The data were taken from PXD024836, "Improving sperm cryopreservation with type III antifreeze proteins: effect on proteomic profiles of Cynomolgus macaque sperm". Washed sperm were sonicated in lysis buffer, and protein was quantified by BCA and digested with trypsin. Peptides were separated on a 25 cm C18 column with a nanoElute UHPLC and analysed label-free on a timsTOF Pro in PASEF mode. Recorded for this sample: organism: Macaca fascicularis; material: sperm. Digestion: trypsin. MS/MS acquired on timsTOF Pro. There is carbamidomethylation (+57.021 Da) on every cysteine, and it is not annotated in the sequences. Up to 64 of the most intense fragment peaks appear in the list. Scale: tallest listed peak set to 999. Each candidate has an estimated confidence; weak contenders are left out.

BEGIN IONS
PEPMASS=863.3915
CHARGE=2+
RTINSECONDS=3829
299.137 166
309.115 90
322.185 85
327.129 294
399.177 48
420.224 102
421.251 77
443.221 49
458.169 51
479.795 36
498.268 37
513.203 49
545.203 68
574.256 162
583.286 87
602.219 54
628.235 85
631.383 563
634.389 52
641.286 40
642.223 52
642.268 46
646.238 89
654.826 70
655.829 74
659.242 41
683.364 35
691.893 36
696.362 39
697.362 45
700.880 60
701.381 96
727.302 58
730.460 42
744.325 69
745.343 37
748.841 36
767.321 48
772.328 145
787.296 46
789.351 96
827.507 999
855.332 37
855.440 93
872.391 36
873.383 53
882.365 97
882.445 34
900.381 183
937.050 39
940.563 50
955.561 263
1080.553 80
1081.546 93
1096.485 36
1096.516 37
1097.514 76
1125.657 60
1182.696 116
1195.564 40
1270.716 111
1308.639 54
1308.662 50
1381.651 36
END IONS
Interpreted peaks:
327.129  b3-H2O
420.224  y3
513.203  b4-H2O
583.286  y4
628.235  b5-H2O
646.238  b5
696.362  y5
882.445  y6
1080.553  y8
1195.564  y9
1381.651  y10
Peptide candidates:
- ESQWDPTWLYLCK | 0.99
Mods: only the fixed ones
Molecular formula: C80H112N18O23S
Monoisotopic mass: 1724.7868 Da
Error: -10.7 ppm
Bond coverage: 7 of 12
Measured neutral mass: 1724.768 Da
Order taken from the database: E1-Q3, P6-T7, L11-K13